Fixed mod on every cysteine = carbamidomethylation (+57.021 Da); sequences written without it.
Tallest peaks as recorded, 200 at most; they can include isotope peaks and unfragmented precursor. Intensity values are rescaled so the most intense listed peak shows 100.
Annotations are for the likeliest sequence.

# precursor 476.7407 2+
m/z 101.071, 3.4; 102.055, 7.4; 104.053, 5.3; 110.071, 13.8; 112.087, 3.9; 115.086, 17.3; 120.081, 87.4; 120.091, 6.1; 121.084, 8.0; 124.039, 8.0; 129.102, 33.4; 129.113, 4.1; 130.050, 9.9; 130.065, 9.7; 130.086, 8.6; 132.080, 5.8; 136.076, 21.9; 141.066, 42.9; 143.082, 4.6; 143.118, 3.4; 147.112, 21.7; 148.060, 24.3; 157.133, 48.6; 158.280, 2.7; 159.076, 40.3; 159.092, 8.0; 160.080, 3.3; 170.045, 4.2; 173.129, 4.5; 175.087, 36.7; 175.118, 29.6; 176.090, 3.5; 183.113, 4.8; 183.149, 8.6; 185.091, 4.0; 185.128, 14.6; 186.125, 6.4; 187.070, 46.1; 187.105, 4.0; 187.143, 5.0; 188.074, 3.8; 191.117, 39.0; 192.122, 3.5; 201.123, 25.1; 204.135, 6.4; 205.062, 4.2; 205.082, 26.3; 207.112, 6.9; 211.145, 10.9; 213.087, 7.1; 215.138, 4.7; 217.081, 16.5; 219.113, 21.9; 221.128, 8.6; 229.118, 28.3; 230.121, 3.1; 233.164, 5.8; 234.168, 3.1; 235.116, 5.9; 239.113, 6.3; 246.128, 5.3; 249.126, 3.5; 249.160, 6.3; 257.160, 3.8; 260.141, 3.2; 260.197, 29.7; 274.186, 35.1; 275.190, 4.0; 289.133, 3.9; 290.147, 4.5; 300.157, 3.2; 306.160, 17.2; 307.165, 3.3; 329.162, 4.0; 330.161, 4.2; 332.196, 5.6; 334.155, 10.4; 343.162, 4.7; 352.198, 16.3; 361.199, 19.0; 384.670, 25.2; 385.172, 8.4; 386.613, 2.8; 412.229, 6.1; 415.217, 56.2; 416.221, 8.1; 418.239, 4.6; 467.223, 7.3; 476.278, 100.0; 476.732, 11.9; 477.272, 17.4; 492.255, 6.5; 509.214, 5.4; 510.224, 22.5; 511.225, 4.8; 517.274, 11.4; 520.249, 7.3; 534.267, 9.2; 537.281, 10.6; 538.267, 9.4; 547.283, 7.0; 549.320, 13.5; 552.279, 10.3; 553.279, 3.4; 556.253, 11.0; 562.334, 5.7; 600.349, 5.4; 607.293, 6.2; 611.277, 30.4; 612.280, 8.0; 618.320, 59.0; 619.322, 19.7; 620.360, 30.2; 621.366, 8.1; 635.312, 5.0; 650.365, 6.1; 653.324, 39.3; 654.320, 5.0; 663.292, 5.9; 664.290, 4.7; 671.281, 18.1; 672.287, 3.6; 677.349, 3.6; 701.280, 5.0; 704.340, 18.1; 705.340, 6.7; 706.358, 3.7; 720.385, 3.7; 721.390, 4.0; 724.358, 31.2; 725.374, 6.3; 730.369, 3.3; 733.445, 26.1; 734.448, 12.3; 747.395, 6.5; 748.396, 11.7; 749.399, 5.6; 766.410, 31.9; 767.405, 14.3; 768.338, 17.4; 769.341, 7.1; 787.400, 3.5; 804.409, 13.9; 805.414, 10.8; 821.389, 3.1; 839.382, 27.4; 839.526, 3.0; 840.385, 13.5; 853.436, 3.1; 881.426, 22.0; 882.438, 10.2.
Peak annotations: {"102.055": "immonium E", "110.071": "immonium H", "130.050": "y(1)-H2O", "148.060": "y(1)", "159.076": "a(2)", "160.080": "a(2) M+1", "187.070": "b(2)", "188.074": "b(2) M+1", "205.082": "y(2)", "300.157": "b(3)", "352.198": "ITH internal", "415.217": "y(4)", "416.221": "y(4) M+1", "467.223": "DITH internal", "520.249": "b(5)-H2O", "534.267": "y(5)-H2O", "538.267": "b(5)", "552.279": "y(5)", "553.279": "y(5) M+1", "635.312": "b(6)", "653.324": "y(6)", "748.396": "b(7)", "749.399": "b(7) M+1", "766.410": "y(7)", "787.400": "b(8)-H2O", "881.426": "y(8)"}
Suggested sequence: ADITHPLGE, confident
Monoisotopic mass: 951.4662 Da
Precursor error: +0.7 ppm
Bonds covered: 8 of 8
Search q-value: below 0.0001
Precursor neutral mass: 951.467 Da
Probably mixed in: AFLASTTIK (2+), giving y(1) 147.112, b(2) 219.113, y(2) 260.197, b(3) 332.196, y(5) 549.320, y(6) 620.360, y(7) 733.445

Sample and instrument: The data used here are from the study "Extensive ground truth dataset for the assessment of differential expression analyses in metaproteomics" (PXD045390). Digested with trypsin. The fragmentation method was HCD, and the measurements were made on Orbitrap Exploris 480.